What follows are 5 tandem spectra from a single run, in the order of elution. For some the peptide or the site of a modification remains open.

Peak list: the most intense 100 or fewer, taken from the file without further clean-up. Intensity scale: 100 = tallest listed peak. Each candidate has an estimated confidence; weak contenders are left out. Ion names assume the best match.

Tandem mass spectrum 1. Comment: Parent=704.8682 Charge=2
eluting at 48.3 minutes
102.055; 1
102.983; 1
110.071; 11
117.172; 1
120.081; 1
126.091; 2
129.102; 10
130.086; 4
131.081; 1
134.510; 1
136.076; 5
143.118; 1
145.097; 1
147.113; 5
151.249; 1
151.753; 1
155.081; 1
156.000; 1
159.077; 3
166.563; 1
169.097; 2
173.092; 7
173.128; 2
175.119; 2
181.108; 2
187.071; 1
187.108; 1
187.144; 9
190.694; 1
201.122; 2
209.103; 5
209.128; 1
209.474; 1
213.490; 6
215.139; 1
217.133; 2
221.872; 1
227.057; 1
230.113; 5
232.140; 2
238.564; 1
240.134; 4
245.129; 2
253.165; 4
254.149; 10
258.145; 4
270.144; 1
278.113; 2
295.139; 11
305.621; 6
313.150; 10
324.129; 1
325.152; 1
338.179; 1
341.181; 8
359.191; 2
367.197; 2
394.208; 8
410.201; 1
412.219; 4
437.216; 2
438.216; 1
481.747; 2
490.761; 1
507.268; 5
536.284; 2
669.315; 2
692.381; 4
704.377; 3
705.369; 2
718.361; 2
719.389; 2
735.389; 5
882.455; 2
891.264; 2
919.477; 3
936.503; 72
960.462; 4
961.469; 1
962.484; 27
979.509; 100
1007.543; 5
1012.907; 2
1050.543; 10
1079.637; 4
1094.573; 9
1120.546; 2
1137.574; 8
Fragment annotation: 175.119 y(1), 232.140 y(2), 507.268 y(4), 735.389 y(6), 882.455 y(7), 979.509 y(8), 1050.543 y(9), 1137.574 y(10), 173.092 b(2), 359.191 b(4), 718.361 y(6)-NH3, 962.484 y(8)-NH3, 481.747 y(8)-NH3++, 1120.546 y(10)-NH3, 155.081 b(2)-H2O, 254.149 b(3)-H2O, 341.181 b(4)-H2O, 412.219 b(5)-H2O, 145.097 a(2), 131.081 internal SA-CO, 159.077 internal SA, 169.097 internal AP, 173.128 internal TV-CO, 187.108 internal VS, 201.122 internal TV, 217.133 internal PF-CO, 240.134 internal VSA-H2O, 245.129 internal PF, 258.145 internal VSA, 120.081 imm F
Proposed peptide: ATVSAPFGK(carb)FQGR
ID confidence: 90%
Formula: C63H97N19O18
Backbone bonds with an ion: 9 of 12
Protein match: Plectin (Plec, Q9QXS1)
Observed mass: 1407.722 Da
Stretches of unproven order: A1-T2, G8-K9, F10-Q11

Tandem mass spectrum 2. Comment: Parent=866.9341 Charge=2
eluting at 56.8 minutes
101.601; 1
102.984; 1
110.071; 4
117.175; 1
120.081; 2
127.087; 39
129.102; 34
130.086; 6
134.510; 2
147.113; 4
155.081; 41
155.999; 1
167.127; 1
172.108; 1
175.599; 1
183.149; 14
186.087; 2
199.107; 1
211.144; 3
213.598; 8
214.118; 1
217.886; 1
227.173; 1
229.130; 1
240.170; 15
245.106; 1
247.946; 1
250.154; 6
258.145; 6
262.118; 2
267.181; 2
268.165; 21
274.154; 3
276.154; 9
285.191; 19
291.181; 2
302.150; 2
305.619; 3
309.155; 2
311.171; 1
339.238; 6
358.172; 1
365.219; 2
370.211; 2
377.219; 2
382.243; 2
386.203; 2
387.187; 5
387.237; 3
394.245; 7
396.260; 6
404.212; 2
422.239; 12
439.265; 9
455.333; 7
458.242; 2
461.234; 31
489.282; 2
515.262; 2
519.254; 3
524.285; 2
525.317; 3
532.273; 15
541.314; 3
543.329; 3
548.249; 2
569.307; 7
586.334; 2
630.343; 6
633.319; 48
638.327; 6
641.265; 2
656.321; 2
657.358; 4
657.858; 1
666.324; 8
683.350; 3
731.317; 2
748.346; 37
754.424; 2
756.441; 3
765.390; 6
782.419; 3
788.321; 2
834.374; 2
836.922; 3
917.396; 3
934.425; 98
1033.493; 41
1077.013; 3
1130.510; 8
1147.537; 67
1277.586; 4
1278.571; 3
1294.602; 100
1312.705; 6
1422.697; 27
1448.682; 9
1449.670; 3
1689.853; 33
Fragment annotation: 147.113 y(1), 276.154 y(2), 404.212 y(3), 461.234 y(4), 532.273 y(5), 633.319 y(6), 748.346 y(7), 934.425 y(8), 1033.493 y(9), 1147.537 y(10), 1294.602 y(11), 155.081 b(2), 268.165 b(3), 439.265 b(4), 586.334 b(5), 129.102 y(1)-H2O, 130.086 y(1)-NH3, 258.145 y(2)-H2O, 386.203 y(3)-H2O, 387.187 y(3)-NH3, 731.317 y(7)-NH3, 917.396 y(8)-NH3, 1130.510 y(10)-NH3, 1277.586 y(11)-NH3, 1448.682 y(12)-NH3, 250.154 b(3)-H2O, 422.239 b(4)-NH3, 569.307 b(5)-NH3, 683.350 b(6)-NH3, 782.419 b(7)-NH3, 656.321 b(12)-H2O++, 127.087 a(2), 240.170 a(3), 183.149 internal PI-CO, 186.087 internal GQ, 211.144 internal PI, 214.118 internal NV, 262.118 internal FN, 285.191 internal IK(carb), 358.172 internal TAGQ, 382.243 internal PIK(carb), 120.081 imm F
Proposed peptide: GPIK(carb)FNVWDTAGQEK
ID confidence: 90%
Formula: C78H117N21O24
Backbone bonds with an ion: 13 of 14
Observed mass: 1731.854 Da
Stretches of unproven order: G1-P2

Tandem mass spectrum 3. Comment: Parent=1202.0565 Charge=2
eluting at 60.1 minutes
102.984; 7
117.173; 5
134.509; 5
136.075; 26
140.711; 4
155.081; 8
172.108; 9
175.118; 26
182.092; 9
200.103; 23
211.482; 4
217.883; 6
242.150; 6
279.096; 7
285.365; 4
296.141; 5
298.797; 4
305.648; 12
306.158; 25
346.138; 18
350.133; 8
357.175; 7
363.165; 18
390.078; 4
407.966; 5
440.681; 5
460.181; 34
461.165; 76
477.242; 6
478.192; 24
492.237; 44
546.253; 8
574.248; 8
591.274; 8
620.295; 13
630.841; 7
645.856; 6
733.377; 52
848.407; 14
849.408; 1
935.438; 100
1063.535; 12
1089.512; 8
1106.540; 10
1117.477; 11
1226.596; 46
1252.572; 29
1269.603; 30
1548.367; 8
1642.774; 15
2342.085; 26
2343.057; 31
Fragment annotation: 175.118 y(1), 306.158 y(2), 492.237 y(3), 620.295 y(4), 733.377 y(5), 848.407 y(6), 935.438 y(7), 200.103 b(2), 363.165 b(3), 478.192 b(4), 591.274 b(5), 182.092 b(2)-H2O, 346.138 b(3)-NH3, 460.181 b(4)-H2O, 461.165 b(4)-NH3, 574.248 b(5)-NH3, 1117.477 b(10)-NH3, 172.108 a(2), 242.150 internal LQ, 279.096 internal YD, 350.133 internal AYD, 357.175 internal DLQ, 136.075 imm Y, 849.408 y(6) 13C
Proposed peptide: QAYDLQSDNVYK(ac)SDLQWMR via the M+1 peak
ID confidence: 95%
Formula: C105H156N28O35S
Backbone bonds with an ion: 11 of 18
Protein match: Nebulin (Neb, A0A571BF58)
Observed mass: 2402.098 Da (M+1 peak)
Stretches of unproven order: Q1-A2, Q6-K12

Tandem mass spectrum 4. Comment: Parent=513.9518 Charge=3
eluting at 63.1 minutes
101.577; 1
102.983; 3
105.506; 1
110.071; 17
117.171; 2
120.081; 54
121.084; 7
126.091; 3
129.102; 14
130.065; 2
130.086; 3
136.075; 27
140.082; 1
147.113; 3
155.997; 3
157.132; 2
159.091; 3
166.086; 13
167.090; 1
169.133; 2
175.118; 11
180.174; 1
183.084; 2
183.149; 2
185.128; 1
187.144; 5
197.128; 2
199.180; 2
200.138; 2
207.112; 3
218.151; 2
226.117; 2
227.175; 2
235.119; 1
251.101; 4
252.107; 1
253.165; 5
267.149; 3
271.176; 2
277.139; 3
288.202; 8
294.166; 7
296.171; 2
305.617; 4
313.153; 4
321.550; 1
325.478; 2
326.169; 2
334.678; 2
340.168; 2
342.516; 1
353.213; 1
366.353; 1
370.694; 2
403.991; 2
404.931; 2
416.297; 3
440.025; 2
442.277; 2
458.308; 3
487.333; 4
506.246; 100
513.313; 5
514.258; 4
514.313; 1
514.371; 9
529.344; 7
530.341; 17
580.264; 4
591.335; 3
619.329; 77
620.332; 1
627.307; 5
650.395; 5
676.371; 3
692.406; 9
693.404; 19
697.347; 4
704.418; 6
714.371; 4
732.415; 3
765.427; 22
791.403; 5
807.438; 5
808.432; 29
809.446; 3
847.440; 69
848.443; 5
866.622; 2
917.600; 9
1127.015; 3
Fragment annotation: 175.118 y(1), 288.202 y(2), 458.308 y(3), 529.344 y(4), 692.406 y(5), 807.438 y(6), 294.166 b(2), 506.246 b(4), 619.329 b(5), 732.415 b(6), 847.440 b(7), 271.176 y(2)-NH3, 277.139 b(2)-NH3, 591.335 a(5), 704.418 a(6), 199.180 internal LI-CO, 227.175 internal LI, 326.169 internal PDL, 110.071 imm H, 126.091 imm K(ac)-NH3, 136.075 imm Y, 620.332 b(5) 13C, 693.404 y(5) 13C, 848.443 b(7) 13C
Proposed peptide: HRPDLIDYAK(ac)LR via the M+1 peak
ID confidence: 99%
Formula: C69H111N21O19
Backbone bonds with an ion: 9 of 11
Protein match: Alpha-actinin-3 (Actn3, O88990)
Observed mass: 1538.834 Da (M+1 peak)
Stretches of unproven order: H1-R2, P3-D4

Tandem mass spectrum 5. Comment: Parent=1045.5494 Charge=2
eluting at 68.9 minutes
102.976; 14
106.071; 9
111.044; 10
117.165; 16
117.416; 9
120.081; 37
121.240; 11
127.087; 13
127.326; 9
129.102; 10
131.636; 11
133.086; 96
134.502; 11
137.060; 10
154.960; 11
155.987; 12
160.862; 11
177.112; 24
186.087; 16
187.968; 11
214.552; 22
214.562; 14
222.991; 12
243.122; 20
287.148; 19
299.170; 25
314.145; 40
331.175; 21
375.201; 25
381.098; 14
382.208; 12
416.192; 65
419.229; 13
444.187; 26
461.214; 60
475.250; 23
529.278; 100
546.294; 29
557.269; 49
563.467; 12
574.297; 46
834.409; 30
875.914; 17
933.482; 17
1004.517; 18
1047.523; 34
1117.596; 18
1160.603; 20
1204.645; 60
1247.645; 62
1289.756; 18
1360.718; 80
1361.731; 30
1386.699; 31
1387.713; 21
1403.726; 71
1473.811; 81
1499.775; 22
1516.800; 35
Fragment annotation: nothing assigned
Proposed peptide: no peptide assigned
Observed mass: 2089.084 Da

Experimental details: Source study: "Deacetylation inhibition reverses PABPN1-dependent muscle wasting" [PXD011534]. organism=Mus musculus. The study asks how reduced PABPN1 levels cause muscle wasting by comparing proteome and acetylome of mouse muscles expressing shRNA against PABPN1 with control muscles. Acetylated peptides were enriched with anti-acetyl-lysine beads and analysed alongside total proteomes. Recorded for this sample: genotype: PABPN1 knockdown (shRNA); extract: acetyl-lysine peptide enrichment. The enzyme used for digestion was trypsin. MS used: Q Exactive.